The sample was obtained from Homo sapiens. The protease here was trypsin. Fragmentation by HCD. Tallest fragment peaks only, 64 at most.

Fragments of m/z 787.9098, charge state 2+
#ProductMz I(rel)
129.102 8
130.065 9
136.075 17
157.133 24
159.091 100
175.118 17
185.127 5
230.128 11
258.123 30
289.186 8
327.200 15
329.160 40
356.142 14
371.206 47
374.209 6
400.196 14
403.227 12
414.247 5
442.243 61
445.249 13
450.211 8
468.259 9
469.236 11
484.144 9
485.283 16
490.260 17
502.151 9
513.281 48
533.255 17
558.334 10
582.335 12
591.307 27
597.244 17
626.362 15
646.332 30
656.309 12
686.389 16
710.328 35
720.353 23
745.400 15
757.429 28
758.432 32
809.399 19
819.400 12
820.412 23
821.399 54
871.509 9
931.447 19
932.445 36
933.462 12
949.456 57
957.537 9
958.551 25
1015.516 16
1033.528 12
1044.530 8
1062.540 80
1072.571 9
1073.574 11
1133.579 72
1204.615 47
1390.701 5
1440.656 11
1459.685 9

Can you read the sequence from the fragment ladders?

Since the precursor at m/z 787.9098 has charge 2+, its neutral mass is 1573.805 Da.

In the y series, reading runs from the C-terminus and begins at water plus a proton (19.018):
y ion 289.186: +270.168 = a gap, left open
y ion 403.227: +114.041 = N
y ion 490.260: +87.033 = S
y ion 591.307: +101.047 = T
y ion 720.353: +129.046 = possibly E
y ion 821.399: +101.046 = T
y ion 949.456: +128.057 = Q
y ion 1062.540: +113.084 = L/I
y ion 1133.579: +71.039 = A
y ion 1204.615: +71.036 = A
y ion 1390.701: +186.086 = W
Last y -> MH+ (whole peptide): 184.11 = a gap consistent with A + L/I

We read the b series from the N-terminus, starting from a proton (1.007):
b2 185.127: +184.120 = a gap consistent with A + L/I
b3 371.206: +186.079 = W
b4 442.243: +71.037 = A
b5 513.281: +71.038 = A
b6 626.362: +113.081 = L/I

Together the steps give (184.120 Da)WAALQT(129.046 Da)TSN(270.168 Da), with each open stretch written as its mass. L stands for leucine or isoleucine, which have the same mass.

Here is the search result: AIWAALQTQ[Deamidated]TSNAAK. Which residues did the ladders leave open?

Gap 184.120 -> AI (184.121)
Gap 129.046 -> Q[Deamidated] (129.043)
Gap 270.168 -> AAK (270.169)
Its calculated mass is 1573.810 Da, and the precursor gives 1573.805.

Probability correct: 98%
Fragment ions: 129.102 y1-H2O; 157.133 a2; 159.091 immonium W; 185.127 b2; 230.128 int. WA-CO; 258.123 int. WA; 289.186 y3; 329.160 int. WAA; 371.206 b3; 403.227 y4; 414.247 a4; 442.243 b4; 485.283 a5; 490.260 y5; 513.281 b5; 591.307 y6; 626.362 b6; 720.353 y7; 821.399 y8; 931.447 y9-H2O; 949.456 y9; 1044.530 y10-H2O; 1062.540 y10; 1133.579 y11; 1204.615 y12; 1390.701 y13